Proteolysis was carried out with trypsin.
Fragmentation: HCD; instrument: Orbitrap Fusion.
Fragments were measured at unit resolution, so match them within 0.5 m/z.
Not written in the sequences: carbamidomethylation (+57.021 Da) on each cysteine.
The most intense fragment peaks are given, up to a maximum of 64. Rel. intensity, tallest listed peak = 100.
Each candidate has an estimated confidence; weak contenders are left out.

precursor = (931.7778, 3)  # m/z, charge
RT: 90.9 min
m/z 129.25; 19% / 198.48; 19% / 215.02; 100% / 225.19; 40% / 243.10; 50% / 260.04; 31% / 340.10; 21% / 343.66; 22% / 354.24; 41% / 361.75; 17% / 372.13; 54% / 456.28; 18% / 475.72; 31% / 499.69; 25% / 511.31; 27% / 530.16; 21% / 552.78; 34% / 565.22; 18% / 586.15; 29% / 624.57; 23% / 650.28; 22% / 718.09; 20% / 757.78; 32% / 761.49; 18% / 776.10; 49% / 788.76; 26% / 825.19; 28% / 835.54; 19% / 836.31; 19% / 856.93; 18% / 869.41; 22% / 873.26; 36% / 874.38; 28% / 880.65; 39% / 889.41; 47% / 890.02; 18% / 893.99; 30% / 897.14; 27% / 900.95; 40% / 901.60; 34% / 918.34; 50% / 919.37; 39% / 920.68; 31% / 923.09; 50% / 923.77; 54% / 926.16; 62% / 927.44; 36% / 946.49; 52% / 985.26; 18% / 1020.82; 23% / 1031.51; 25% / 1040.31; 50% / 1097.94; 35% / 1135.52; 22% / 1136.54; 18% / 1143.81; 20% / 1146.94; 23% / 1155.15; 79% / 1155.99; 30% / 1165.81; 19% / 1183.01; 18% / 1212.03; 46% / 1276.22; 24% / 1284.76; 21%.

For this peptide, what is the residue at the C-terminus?
K = lysine.

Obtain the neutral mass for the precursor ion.
(m/z − 1.00728) × 3 = 2792.312 Da.

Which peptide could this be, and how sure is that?
EIELDDGMIEVDDAIDANGKQFDLK
Certainty: 0.99

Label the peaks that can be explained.
a2+ = 215.02, b2+ = 243.10, y2+ = 260.04, b3+ = 372.13, y5+ = 650.28, y13++ = 718.09, y6-NH3+ = 761.49, y15++ = 825.19, y7+ = 835.54, y16++ = 889.41, b17++ = 923.09, parent-H2O+++ = 926.16, y19++ = 1040.31, y20++ = 1097.94, y10+ = 1135.52, y21++ = 1155.15, y22++ = 1212.03, y23++ = 1276.22

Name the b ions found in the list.
b2, b3 and b17.

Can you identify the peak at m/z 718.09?
What appears at m/z 718.09 is y13++, namely the last 13 residues (DAIDANGKQFDLK), charge 2+.